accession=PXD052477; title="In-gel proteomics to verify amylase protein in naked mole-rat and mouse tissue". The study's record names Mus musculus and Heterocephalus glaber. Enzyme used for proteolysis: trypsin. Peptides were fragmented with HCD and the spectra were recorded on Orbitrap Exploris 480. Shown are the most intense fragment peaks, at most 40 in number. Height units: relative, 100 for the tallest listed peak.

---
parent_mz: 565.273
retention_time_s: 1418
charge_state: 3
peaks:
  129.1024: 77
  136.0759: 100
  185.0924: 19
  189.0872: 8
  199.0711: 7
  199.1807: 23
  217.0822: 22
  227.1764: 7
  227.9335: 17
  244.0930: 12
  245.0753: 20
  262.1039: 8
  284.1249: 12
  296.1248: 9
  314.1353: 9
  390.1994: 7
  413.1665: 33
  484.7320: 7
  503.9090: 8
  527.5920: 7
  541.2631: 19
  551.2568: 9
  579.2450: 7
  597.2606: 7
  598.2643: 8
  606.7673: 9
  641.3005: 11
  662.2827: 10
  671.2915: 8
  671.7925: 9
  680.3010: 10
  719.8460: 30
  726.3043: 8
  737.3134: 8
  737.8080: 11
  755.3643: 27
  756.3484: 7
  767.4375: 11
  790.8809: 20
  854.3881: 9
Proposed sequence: [Acetyl]-AAAGWRDGSGQEKYR
ID confidence: 60%
Observed mass: 1692.797 Da
Fragment annotation: 136.0759 is immonium Y, 185.0924 is b2, 503.9090 is y13^3, 527.5920 is y14^3, 719.8460 is y12^2, 755.3643 is y13^2, 790.8809 is y14^2